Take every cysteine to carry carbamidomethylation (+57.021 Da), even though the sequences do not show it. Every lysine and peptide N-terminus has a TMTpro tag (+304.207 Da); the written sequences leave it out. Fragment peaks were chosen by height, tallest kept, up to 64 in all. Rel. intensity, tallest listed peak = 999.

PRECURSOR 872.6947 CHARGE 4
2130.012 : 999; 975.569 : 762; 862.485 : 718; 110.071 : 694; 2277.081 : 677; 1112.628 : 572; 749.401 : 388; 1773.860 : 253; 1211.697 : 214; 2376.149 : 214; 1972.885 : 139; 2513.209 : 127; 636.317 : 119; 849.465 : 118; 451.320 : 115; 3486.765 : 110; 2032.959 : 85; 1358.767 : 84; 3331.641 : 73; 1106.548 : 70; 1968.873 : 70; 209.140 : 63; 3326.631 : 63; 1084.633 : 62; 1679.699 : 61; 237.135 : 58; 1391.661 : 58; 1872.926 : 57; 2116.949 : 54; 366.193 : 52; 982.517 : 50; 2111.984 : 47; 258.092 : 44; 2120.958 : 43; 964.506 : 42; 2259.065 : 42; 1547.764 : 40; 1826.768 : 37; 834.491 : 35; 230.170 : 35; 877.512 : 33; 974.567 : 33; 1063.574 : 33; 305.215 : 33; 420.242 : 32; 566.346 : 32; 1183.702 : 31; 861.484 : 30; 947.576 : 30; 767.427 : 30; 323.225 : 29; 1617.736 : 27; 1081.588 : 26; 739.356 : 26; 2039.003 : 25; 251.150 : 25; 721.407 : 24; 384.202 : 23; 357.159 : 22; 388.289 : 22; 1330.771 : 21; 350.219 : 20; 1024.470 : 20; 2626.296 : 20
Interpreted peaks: 2130.012 y16, 975.569 b6, 862.485 b5, 110.071 imm. H, 2277.081 y17, 1112.628 b7, 749.401 b4, 1773.860 y13, 1211.697 b8, 2376.149 y18, 2513.209 y19, 636.317 b3, 849.465 y5, 451.320 y1, 2032.959 y15, 1358.767 b9, 1106.548 y7, 209.140 int(HV-CO), 1084.633 a7, 237.135 int(HV), 1391.661 y10, 1872.926 y14, 2111.984 y16-H2O, 258.092 int(PC), 2259.065 y17-H2O, 1547.764 y11, 834.491 a5, 305.215 whole tag, 420.242 b1, 566.346 y2, 1183.702 a8, 947.576 a6, 739.356 int(PCVPER), 251.150 int(IH), 721.407 a4, 384.202 int(HVF), 357.159 int(PCV), 1330.771 a9, 350.219 int(IHV), 2626.296 y20
Proposed peptides:
- DSELLIHVFPCVPERPGMPCPGEDK 99%
Modifications: only the fixed ones
Elemental formula: C141[13C]14H245N35[15N]4O45S3
Precursor mass error: -2.8 ppm
Bonds covered: 17 of 24
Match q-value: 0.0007
From protein: Protein kinase C iota type (Prkci, F1M7Y5)
Order not fixed by the main ion series: S2-E3, P13-E14, P16-M18, P19-C20, P21-E23

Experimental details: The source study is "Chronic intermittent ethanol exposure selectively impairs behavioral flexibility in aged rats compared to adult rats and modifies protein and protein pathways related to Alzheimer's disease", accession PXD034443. Origin (species): Rattus norvegicus. The digestion used trypsin. Which instrument? Q Exactive HF.